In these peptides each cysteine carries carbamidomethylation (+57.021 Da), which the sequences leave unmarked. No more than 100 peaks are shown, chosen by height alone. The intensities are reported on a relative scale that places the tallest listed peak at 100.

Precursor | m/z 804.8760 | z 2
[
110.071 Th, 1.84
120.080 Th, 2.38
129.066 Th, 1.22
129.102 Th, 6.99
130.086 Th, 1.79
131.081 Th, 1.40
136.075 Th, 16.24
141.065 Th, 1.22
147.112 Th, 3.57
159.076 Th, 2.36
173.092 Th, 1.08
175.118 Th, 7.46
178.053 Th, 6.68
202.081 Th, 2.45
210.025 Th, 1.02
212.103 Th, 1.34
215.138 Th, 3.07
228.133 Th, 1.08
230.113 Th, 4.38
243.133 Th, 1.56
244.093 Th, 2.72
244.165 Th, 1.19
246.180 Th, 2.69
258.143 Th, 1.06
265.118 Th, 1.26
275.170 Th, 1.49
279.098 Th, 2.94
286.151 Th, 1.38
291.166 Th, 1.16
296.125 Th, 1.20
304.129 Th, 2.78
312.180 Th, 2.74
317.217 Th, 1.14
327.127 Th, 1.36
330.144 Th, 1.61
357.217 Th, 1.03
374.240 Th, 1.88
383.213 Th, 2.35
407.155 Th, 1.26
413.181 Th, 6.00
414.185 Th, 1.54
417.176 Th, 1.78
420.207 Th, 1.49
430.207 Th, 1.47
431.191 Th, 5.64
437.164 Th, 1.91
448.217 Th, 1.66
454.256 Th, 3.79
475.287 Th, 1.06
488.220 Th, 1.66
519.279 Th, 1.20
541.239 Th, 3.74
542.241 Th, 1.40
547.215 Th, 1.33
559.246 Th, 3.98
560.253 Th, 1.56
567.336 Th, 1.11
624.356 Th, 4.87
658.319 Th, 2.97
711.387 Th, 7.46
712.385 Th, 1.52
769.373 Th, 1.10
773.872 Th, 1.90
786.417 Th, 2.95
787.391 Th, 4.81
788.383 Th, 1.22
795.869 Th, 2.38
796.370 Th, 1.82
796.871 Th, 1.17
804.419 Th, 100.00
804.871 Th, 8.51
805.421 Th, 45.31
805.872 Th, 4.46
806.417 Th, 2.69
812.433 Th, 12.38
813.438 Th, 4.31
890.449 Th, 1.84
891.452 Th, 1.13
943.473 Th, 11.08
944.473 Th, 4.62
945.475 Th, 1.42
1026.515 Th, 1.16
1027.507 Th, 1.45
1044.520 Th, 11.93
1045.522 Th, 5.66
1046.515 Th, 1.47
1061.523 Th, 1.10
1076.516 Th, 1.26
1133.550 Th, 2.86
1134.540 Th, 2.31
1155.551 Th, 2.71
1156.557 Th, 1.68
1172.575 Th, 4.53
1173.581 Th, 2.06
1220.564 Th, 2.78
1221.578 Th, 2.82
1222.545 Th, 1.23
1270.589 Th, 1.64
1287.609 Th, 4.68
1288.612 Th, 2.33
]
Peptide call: GTYDQTMTSGIAAHR
ID confidence: 0.99
Mods: none
Monoisotopic mass: 1607.7362 Da
Error: +0.8 ppm
Intensity explained: 36%
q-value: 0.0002
What each peak is: 136.075 is Y immonium; 812.433 is y8; 1044.520 is y10; 943.473 is y9; 804.871 is prec 2+; 711.387 is y7; 175.118 is y1; 1045.522 is y10 13C; 624.356 is y6; 1287.609 is y12; 944.473 is y9 13C; 1172.575 is y11; 230.113 is int(QT); 813.438 is y8 13C; 279.098 is int(YD); 304.129 is b3-H2O; 312.180 is y2; 244.093 is int(DQ); 1155.551 is y11-NH3; 795.869 is prec-H2O 2+; 159.076 is b2; 383.213 is y3; 1288.612 is y12 13C; 1173.581 is y11 13C; 437.164 is b4; 110.071 is H immonium; 796.370 is prec-H2O 2+ 13C; 1156.557 is y11-NH3 13C; 1270.589 is y12-NH3; 712.385 is y7 13C; 945.475 is y9 13C2; 131.081 is a2; 212.103 is int(QT-H2O); 547.215 is b5-H2O; 407.155 is int(YDQ); 265.118 is int(TY); 141.065 is b2-H2O; 796.871 is prec-H2O 2+ 13C2; 1026.515 is y10-H2O; 567.336 is y5; 258.143 is int(SGI)

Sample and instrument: The sample: organism: human gut metagenome; material: feces (ex vivo cultured gut microbiota). Protein cleavage by trypsin. The fragmentation method was HCD, and the measurements were made on Orbitrap Exploris 480.